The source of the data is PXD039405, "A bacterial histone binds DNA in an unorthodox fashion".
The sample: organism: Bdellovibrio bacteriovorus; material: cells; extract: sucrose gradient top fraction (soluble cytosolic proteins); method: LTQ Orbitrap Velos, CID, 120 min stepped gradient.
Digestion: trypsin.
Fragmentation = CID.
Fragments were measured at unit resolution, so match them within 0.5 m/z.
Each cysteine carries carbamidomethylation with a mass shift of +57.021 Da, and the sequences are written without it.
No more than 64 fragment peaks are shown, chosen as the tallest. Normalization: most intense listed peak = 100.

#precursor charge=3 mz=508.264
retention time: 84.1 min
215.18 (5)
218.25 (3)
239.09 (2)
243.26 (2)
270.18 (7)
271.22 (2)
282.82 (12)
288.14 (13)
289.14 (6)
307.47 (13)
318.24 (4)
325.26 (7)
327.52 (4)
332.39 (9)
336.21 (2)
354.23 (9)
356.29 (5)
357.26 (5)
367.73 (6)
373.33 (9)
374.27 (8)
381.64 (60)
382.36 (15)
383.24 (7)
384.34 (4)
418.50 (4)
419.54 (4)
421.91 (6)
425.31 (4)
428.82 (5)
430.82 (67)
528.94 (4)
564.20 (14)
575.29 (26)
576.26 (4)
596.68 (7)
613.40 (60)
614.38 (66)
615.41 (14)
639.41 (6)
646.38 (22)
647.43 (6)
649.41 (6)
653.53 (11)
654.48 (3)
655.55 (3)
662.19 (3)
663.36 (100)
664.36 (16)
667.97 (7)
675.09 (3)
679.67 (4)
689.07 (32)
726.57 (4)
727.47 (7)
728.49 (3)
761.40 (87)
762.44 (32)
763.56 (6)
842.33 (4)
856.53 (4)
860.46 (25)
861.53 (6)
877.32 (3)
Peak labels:
218.25  y2+
575.29  y5+
288.14  y5++
646.38  y6+
761.40  y7+
860.46  y8+
430.82  y8++
528.94  y10++
239.09  b2+
354.23  b3+
564.20  b5+
282.82  b5++
663.36  b6+
332.39  b6++
653.53  b12++
689.07  b13++
381.64  b7++ or y7++
576.26  y5+ isotope
647.43  y6+ isotope
664.36  b6+ isotope
861.53  y8+ isotope
Proposed peptides:
* THDIPVVDADEIAK 99%
Modified residues: none; Chemical formula: C66H107N17O24; Intensity explained: 58%; Backbone bonds with an ion: 10 of 13; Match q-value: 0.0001; Protein: Dephospho-CoA kinase (coaE, Q6MIK8); Species: Bdellovibrio bacteriovorus; Neutral mass: 1521.770 Da; Residues the ladder does not order: T1-H2, D10-I12